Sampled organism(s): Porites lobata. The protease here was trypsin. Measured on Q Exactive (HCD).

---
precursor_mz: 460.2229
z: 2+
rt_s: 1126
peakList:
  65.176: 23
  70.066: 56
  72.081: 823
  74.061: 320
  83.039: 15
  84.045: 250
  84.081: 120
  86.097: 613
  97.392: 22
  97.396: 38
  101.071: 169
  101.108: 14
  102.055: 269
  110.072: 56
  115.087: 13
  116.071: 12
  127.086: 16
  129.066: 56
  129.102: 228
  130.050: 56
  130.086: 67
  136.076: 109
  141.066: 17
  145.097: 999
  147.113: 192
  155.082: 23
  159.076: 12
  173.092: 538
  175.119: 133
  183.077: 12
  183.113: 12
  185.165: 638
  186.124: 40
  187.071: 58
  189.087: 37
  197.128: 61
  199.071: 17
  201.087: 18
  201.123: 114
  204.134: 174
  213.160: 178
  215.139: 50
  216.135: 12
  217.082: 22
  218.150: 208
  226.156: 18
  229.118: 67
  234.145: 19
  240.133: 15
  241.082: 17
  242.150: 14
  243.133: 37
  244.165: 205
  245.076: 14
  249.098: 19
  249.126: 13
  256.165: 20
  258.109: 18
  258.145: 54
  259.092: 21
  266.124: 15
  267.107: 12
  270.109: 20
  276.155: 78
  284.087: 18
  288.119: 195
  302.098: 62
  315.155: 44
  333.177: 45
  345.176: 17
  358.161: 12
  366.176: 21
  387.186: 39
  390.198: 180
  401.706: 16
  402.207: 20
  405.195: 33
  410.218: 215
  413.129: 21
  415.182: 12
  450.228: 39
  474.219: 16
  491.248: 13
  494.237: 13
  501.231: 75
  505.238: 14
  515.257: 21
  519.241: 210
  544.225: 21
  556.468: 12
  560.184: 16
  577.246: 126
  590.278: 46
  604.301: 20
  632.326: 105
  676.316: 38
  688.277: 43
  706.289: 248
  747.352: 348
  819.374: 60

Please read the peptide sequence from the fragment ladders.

The neutral mass calculated from the precursor m/z 460.2229 and charge 2+ is 918.431 Da.

The y-ion series, read from the C-terminus, with a start of 19.018 (water plus a proton):
y1 147.113: +128.095 = K
y2 204.134: +57.021 = G
y3 333.177: +129.043 = E
y4 390.198: +57.021 = G
y5 519.241: +129.043 = E
y6 632.326: +113.085 = L/I
y7 747.352: +115.026 = D
From: last y ion; to: whole peptide (MH+); difference: 172.09 = possibly A + T (order not shown)

From the N-terminus, the b series, with one proton (1.007) as its origin:
b2 173.092: +172.085 = possibly A + T (order not shown)
b3 288.119: +115.027 = D

Sequence with mass gaps: [gap 172.085]DLEGEGK. Each L may be isoleucine.

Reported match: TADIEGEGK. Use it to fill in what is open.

- TA: calculated 172.085, observed 172.085
Total: 918.429 Da calculated, 918.431 Da from the precursor.

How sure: 99%
Explained peaks:
74.06  a1+
84.05  E-H2O immonium
84.08  K-NH3 immonium
86.10  L/I immonium
101.11  K immonium
102.06  E immonium
129.10  y1-H2O+
130.09  y1-NH3+
145.10  a2+
147.11  y1+
155.08  b2-H2O+
159.08  int. AD-CO
173.09  b2+
186.12  y2-H2O+
187.07  int. AD
201.12  int. DI-CO
204.13  y2+
215.14  int. IE-CO
229.12  int. DI
243.13  int. IE
270.11  b3-H2O+
288.12  b3+
333.18  y3+
358.16  int. DIE
390.20  y4+
415.18  int. DIEG
501.23  y5-H2O+
519.24  y5+
632.33  y6+
747.35  y7+